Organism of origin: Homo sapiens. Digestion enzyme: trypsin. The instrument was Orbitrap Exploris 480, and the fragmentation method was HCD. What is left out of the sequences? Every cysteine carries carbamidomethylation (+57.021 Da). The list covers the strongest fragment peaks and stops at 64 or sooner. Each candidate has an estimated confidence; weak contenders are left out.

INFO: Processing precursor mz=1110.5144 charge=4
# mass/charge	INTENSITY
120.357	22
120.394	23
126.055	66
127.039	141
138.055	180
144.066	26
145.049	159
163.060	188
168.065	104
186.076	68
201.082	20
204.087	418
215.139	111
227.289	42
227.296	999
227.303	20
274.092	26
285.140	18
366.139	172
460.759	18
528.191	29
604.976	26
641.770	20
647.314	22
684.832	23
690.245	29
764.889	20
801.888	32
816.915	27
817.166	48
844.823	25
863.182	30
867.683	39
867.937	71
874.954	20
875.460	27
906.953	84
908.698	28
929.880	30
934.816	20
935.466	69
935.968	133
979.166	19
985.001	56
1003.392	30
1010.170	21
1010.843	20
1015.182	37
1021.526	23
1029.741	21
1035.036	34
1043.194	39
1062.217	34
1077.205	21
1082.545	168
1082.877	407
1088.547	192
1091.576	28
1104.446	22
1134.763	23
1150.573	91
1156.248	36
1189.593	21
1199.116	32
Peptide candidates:
1. QPQPN(HexNAc2Hex6)VSELVVGPLPHPSYM(ox)RDVTVER [fairly confident, 90%]
Modifications: an N-glycan of composition HexNAc2Hex6 on N5 and oxidation on M20
Formula: C186H300N40O82S
Error: +0.7 ppm
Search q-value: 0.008
Identified fragments: [(138.055, "HexNAc fragment"), (144.066, "HexNAc fragment"), (168.065, "HexNAc-2H2O"), (186.076, "HexNAc-H2O"), (204.087, "HexNAc"), (366.139, "HexHexNAc"), (528.191, "Hex2HexNAc"), (604.976, "y15 3+"), (647.314, "b6-NH3"), (684.832, "y11 2+"), (801.888, "y13 2+"), (874.954, "y15-CH4SO 2+"), (875.460, "y15-CH4SO 2+ isotope"), (906.953, "y15 2+"), (935.466, "y16 2+"), (935.968, "y16 2+ isotope"), (985.001, "y17 2+"), (1088.547, "Y1 3+"), (1156.248, "Y2 3+"), (1199.116, "y21 2+")]